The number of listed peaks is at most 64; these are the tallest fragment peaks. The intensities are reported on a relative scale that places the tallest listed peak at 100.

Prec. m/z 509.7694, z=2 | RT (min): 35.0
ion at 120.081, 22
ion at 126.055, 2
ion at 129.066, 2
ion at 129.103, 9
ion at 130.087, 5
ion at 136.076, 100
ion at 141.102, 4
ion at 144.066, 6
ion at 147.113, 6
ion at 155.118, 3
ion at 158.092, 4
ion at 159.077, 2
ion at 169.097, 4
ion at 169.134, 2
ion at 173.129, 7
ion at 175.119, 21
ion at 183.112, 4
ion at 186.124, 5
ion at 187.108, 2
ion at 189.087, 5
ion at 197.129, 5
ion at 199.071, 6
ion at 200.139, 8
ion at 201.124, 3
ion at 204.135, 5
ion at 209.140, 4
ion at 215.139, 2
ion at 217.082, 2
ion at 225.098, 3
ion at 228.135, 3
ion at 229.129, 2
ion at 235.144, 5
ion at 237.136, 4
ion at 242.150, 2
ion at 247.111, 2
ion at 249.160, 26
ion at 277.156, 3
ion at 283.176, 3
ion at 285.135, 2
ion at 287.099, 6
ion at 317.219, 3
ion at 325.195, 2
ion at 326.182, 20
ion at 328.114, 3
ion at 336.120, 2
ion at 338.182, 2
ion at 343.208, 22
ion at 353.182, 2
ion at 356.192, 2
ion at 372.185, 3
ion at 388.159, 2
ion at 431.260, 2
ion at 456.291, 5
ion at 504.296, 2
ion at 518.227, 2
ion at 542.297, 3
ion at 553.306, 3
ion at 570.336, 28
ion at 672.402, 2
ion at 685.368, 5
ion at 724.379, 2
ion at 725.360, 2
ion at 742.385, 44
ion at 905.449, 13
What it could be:
* LYGDNIPAR [0.99]
Explained intensity: 67%; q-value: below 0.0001; Organism: Proteus mirabilis; Stretches of unproven order: P7-A8
Annotated peaks:
136.076,Y immonium
141.102,int(PA-CO)
158.092,y(1)-NH3
169.097,int(PA)
175.119,y(1)
200.139,int(NI-CO)
228.135,int(NI)
229.129,y(2)-NH3
249.160,a(2)
277.156,b(2)
287.099,int(GDN)
326.182,y(3)-NH3
336.120,int(YGD)
343.208,y(3)
456.291,y(4)
553.306,y(5)-NH3
570.336,y(5)
685.368,y(6)
724.379,y(7)-H2O
725.360,y(7)-NH3
742.385,y(7)
905.449,y(8)

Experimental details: The study covers Candida albicans and Proteus mirabilis HI4320. Sample conditions: strain: HI4320; medium: KBM cell culture medium; treatment: none (unconditioned medium); time: 5 h. Enzymatic digestion was performed using trypsin. For these measurements the instrument was Q Exactive HF.